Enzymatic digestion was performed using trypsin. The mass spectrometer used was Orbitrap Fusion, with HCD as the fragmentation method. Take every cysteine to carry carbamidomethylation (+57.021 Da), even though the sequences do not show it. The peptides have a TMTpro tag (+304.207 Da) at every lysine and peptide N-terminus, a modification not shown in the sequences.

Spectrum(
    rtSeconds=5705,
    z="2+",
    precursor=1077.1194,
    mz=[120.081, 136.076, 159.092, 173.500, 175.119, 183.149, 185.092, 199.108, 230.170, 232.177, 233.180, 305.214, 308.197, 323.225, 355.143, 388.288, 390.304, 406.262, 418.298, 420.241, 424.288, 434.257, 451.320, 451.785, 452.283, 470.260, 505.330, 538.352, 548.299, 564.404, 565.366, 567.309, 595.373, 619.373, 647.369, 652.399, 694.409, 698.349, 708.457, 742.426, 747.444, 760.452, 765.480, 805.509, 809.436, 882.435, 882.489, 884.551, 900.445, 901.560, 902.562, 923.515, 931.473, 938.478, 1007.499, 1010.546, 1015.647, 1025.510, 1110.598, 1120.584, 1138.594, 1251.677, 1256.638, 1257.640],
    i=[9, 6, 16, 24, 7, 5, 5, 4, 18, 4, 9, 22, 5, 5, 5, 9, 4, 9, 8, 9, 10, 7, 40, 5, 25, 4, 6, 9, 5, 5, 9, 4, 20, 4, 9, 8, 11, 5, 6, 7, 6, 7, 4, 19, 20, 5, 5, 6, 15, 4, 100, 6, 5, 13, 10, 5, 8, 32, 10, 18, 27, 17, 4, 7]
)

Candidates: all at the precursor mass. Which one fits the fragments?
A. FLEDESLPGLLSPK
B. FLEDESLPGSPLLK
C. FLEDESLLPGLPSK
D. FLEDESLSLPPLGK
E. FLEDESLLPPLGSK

Option E: FLEDESLLPPLGSK. b and y ions matched to peaks: 9 for A, 10 for B, 13 for C, 9 for D and 15 for E.

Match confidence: near certain
Fragment matches: y(6) = 902.562, y(1) = 451.320, b(6) = 1025.510, b(7) = 1138.594, b(1) = 452.283, tag ion = 305.214, b(4) = 809.436, y(3) = 595.373, y(5) = 805.509, b(7)-H2O = 1120.584, b(8) = 1251.677, b(5) = 938.478, b(3) = 694.409, b(6)-H2O = 1007.499, a(1) = 424.288, a(7) = 1110.598, immonium F = 120.081, b(2) = 565.366, y(2) = 538.352, y(7) = 1015.647, y(4) = 708.457, y(6)-H2O = 884.551, int. LPP = 308.197